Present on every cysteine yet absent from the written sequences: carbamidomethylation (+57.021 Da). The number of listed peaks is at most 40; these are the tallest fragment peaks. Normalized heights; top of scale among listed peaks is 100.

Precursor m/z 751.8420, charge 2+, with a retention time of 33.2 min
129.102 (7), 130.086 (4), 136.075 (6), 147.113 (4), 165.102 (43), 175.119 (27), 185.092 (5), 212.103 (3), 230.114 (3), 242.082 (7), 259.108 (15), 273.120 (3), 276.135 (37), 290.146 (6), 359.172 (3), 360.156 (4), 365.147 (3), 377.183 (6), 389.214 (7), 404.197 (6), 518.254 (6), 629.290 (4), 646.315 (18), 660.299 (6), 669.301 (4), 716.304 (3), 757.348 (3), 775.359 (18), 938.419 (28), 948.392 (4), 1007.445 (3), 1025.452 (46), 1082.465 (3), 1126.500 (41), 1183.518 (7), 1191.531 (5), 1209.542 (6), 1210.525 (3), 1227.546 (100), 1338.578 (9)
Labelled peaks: 175.119: y1 +R | 290.146: y2 +D | 389.214: y3 +V | 518.254: y4 +E | 646.315: y5 +Q | 775.359: y6 +E | 938.419: y7 +Y | 1025.452: y8 +S | 1126.500: y9 +T | 1227.546: y10 +T | 276.135: b2 +FQ | 377.183: b3 +T | 273.120: y2-NH3 | 629.290: y5-NH3 | 757.348: y6-H2O | 1007.445: y8-H2O | 1209.542: y10-H2O | 1210.525: y10-NH3 | 1338.578: y11-NH3 | 669.301: y11-H2O²⁺ | 259.108: b2-NH3 | 359.172: b3-H2O | 360.156: b3-NH3 | 212.103: int(QT-H2O) | 230.114: int(QT) | 136.075: Imm-Y
Assignment: FQTTSYEQEVDR, probability 0.99
Modifications: none
Theoretical neutral mass: 1501.6685 Da
Error: +0.6 ppm
Share of listed intensity explained: 79%
Cleavages seen: 10 of 11
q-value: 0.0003
Measured neutral mass: 1501.669 Da
Order taken from the database: F1-Q2

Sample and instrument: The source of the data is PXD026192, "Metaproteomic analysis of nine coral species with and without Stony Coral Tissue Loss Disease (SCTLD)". Sample conditions: organism: Dichocoenia stokesii; material: coral nubbin (tissue with skeleton). The protease here was trypsin. Run on Orbitrap Fusion Lumos.